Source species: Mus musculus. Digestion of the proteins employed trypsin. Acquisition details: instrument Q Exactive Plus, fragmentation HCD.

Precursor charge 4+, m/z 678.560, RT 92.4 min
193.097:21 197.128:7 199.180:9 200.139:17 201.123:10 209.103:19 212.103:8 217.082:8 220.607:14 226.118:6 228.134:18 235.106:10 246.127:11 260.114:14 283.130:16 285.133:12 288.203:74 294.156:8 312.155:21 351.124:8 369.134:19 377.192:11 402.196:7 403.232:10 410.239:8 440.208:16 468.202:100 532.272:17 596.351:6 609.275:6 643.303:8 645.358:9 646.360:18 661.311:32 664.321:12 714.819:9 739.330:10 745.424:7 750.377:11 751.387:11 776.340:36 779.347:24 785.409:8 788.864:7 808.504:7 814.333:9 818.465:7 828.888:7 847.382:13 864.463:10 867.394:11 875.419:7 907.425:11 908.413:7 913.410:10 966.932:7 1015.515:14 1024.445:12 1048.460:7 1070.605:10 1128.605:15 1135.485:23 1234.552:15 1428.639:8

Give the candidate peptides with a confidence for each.
HAC(+57.02)VPVDFEEVH(+57.02)VSSNADEEDIR (probable)

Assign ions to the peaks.
VP internal at 197.128 | b(2) at 209.103 | b(5)(2+) at 283.130 | y(2) at 288.203 | VH(+57.02) internal at 294.156 | PVD internal at 312.155 | b(3)-H2O at 351.124 | b(3) at 369.134 | y(3) at 403.232 | a(4) at 440.208 | b(4) at 468.202 | y(4) at 532.272 | y(5)-H2O at 643.303 | y(5) at 661.311 | b(6) at 664.321 | y(12)(2+) at 714.819 | b(12)(2+) at 739.330 | y(6) at 776.340 | b(7) at 779.347 | b(13)(2+) at 788.864 | y(7) at 847.382 | b(8)-H2O at 908.413 | y(16)(2+) at 966.932 | y(17)(2+) at 1024.445 | y(9) at 1048.460 | y(10) at 1135.485 | y(11) at 1234.552 | y(12) at 1428.639